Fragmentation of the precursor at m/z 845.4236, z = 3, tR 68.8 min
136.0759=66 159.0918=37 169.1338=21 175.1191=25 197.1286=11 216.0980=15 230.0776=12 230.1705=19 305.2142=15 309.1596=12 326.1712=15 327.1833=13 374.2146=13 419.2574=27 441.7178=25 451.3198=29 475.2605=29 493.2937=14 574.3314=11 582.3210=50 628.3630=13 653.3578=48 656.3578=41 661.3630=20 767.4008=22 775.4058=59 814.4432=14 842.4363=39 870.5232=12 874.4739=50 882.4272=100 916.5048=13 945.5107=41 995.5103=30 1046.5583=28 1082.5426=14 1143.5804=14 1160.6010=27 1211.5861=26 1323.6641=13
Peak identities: 175.1191 y1+, 374.2146 y3+, 475.2605 y4+, 574.3314 y5+, 661.3630 y6+, 775.4058 y7+, 874.4739 y8+, 945.5107 y9+, 1046.5583 y10+, 1160.6010 y11+, 1323.6641 y12+, 419.2574 b1+, 582.3210 b2+, 653.3578 b3+, 767.4008 b4+, 882.4272 b5+, 995.5103 b6+, 1082.5426 b7+, 1211.5861 b8+, 1143.5804 y11-NH3+, 216.0980 int(NT), 230.0776 int(ND), 136.0759 immonium Y, 305.2142 tag ion
What it could be:
  [TMTpro]-NYANDLSEYNTAVNSVTAQR (prob. 0.99)
Modified residues: a TMTpro tag on the N-terminus; Elemental formula: C101[13C]7H169N29[15N]2O39; Calculated mass: 2533.2369 Da; Matched intensity: 70%; Bond coverage: 18 of 19; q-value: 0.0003; Order not fixed by the main ion series: A18-Q19

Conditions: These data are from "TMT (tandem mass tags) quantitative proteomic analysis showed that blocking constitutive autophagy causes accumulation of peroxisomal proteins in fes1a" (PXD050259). The sample material stems from Arabidopsis thaliana. Sample details: material: seedlings; medium: MS solid medium. Proteins were digested with trypsin. Peptides were fragmented with HCD and the spectra were recorded on Q Exactive HF.